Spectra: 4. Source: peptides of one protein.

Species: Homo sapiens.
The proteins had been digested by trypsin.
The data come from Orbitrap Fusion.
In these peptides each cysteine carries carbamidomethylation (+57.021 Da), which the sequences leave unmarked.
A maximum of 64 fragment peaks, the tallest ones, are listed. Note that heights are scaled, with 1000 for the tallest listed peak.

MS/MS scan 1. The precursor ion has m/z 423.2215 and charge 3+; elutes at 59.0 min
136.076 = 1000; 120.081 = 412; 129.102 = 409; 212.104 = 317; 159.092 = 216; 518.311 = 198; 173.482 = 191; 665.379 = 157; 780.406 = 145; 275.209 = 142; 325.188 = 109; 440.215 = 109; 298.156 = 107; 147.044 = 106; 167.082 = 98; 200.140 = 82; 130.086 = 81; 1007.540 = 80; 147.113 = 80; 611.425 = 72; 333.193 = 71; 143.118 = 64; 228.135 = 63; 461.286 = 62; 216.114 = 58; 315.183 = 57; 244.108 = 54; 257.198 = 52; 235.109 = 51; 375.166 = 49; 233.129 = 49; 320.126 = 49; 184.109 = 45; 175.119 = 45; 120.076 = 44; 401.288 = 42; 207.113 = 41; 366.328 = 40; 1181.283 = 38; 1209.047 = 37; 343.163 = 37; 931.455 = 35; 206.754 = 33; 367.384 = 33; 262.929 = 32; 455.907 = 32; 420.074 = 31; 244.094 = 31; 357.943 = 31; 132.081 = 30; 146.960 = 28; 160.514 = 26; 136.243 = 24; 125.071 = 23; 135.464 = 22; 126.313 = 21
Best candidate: YPNLDFGWKK [99%]
Assignments: 136.076 imm. Y | 120.081 imm. F | 129.102 y1-H2O | 212.104 internal PN | 159.092 imm. W | 518.311 y4 | 665.379 y5 | 780.406 y6 | 275.209 y2 | 325.188 internal PNL | 440.215 internal PNLD | 200.140 internal NL-CO | 130.086 y1-NH3 | 1007.540 y8 | 147.113 y1 | 333.193 y5(2+) | 228.135 internal NL | 461.286 y3 | 216.114 internal GW-CO | 315.183 internal WK | 244.108 internal GW | 257.198 y2-H2O | 375.166 b3 | 233.129 a2 | 320.126 internal DFG | 184.109 internal PN-CO | 343.163 internal NLD

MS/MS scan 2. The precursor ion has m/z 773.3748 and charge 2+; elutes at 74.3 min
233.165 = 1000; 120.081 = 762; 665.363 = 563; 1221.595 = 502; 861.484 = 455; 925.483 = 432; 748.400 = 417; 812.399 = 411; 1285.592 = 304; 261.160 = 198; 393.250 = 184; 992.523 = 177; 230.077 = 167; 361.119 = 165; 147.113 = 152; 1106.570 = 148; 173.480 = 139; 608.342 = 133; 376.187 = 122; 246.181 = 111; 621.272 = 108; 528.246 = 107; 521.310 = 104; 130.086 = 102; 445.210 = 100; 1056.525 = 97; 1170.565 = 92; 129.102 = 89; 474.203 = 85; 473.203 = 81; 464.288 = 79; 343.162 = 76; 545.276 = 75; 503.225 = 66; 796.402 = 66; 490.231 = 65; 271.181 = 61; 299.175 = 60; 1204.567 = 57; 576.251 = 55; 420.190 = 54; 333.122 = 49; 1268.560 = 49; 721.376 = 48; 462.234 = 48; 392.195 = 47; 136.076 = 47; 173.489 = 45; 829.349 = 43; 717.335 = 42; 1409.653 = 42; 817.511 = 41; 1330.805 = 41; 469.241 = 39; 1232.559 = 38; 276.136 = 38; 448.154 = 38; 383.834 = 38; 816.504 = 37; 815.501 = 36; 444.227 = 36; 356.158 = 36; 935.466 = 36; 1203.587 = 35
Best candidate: FIDNMLM(ox)GSGAFVK [99%]
Assignments: 233.165 a2 | 120.081 imm. F | 665.363 y7 | 1221.595 y12-CH4SO | 861.484 y9-CH4SO | 925.483 y9 | 748.400 y8-CH4SO | 812.399 y8 | 1285.592 y12 | 261.160 b2 | 393.250 y3 | 992.523 y10-CH4SO | 230.077 internal DN | 361.119 internal DNM | 147.113 y1 | 1106.570 y11-CH4SO | 608.342 y6 | 376.187 b3 | 246.181 y2 | 621.272 b5 | 521.310 y5 | 130.086 y1-NH3 | 1056.525 y10 | 1170.565 y11 | 129.102 y1-H2O | 474.203 internal IDNM | 473.203 b4-NH3 | 464.288 y4 | 343.162 internal IDN | 490.231 b4 | 1268.560 y12-NH3 | 462.234 a4 | 717.335 b6-NH3 | 276.136 internal GAF

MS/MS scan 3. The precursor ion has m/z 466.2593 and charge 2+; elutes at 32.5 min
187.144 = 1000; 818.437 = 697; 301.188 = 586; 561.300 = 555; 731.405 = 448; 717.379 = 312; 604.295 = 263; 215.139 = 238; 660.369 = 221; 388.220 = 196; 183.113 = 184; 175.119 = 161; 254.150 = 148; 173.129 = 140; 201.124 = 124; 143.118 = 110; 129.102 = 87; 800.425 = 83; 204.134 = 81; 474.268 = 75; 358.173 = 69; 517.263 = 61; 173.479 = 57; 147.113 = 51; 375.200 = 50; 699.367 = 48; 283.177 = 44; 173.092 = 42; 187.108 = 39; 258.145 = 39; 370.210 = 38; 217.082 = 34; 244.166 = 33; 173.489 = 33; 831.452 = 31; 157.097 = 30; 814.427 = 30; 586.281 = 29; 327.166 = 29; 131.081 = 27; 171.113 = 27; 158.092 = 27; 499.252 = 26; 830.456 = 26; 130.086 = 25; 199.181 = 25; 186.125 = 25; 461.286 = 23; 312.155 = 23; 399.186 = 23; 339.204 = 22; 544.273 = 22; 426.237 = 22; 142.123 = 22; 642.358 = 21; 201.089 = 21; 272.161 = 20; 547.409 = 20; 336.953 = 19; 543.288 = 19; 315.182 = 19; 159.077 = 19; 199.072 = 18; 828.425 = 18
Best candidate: TLLSESPGK [99%]
Assignments: 187.144 a2 | 301.188 y3 | 717.379 y7 | 604.295 y6 | 215.139 b2 | 388.220 y4 | 129.102 y1-H2O | 204.134 y2 | 517.263 y5 | 147.113 y1 | 699.367 y7-H2O | 283.177 y3-H2O | 187.108 y2-NH3 | 370.210 y4-H2O | 217.082 internal SE | 586.281 y6-H2O | 499.252 y5-H2O | 830.456 y8 | 130.086 y1-NH3 | 186.125 y2-H2O | 199.072 internal SE-H2O
Probable second peptide in the scan: ISAVSVAER/2 at m/z 466.27, with 175.119 y1 | 201.124 b2 | 272.161 b3 | 375.200 y3 | 474.268 y4 | 561.300 y5 | 660.369 y6 | 731.405 y7 | 818.437 y8

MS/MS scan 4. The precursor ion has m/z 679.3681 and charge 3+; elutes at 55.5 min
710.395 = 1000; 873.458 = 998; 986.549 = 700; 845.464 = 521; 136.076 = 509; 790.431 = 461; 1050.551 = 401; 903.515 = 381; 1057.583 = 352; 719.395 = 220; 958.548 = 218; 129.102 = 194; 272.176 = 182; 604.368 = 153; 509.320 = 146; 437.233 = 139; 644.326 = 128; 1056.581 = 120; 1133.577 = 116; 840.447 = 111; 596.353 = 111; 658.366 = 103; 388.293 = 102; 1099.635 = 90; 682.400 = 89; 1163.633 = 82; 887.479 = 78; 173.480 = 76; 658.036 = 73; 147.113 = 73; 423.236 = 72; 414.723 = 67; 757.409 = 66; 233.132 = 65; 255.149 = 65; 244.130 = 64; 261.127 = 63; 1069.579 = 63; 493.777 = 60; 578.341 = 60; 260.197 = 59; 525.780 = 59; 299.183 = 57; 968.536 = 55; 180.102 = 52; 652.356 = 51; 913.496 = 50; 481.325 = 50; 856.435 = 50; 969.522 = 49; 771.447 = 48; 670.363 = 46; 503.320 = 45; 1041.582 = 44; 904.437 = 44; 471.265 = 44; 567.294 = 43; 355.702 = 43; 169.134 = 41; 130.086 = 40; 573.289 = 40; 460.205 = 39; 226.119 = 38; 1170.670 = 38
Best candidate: ARAPISNYIM(ox)LADTDKIK [99%]
Assignments: 710.395 b7 | 873.458 b8 | 986.549 b9 | 845.464 a8 | 136.076 imm. Y | 790.431 y7 | 1050.551 y9 | 903.515 y8 | 719.395 y6 | 958.548 a9 | 129.102 y1-H2O | 604.368 y5 | 509.320 b5 | 437.233 b8(2+) | 1133.577 b10 | 596.353 b6 | 658.366 precursor-CH4SO(3+) iso1 | 388.293 y3 | 1099.635 y10-CH4SO | 682.400 a7 | 1163.633 y10 | 658.036 precursor-CH4SO(3+) | 147.113 y1 | 233.132 internal IM(ox)-CO | 244.130 internal DK | 261.127 internal IM(ox) | 1069.579 b10-CH4SO | 493.777 b9(2+) | 578.341 b6-H2O | 260.197 y2 | 525.780 y9(2+) | 299.183 b3 | 968.536 b9-H2O | 481.325 a5 | 856.435 b8-NH3 | 969.522 b9-NH3 | 503.320 y4 | 567.294 b10(2+) | 355.702 b7(2+) | 130.086 y1-NH3 | 460.205 internal DTDK

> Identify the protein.
Endoribonuclease Dicer (DICER1, Q9UPY3).